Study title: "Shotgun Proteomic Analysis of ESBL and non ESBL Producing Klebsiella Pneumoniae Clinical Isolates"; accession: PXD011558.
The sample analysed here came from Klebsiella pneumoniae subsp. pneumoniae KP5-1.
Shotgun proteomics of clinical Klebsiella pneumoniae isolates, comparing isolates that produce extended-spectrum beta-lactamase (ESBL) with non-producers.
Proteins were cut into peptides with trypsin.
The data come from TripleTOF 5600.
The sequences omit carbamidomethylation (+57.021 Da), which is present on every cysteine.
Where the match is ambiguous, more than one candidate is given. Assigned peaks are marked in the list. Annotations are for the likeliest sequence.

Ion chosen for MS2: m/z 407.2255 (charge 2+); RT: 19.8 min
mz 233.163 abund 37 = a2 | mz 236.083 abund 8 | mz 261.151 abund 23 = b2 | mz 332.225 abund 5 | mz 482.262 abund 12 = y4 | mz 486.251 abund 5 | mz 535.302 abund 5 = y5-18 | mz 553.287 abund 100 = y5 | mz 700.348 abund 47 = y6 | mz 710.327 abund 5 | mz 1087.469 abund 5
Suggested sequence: IFATYAK - leaning; else LFATYAK - doubtful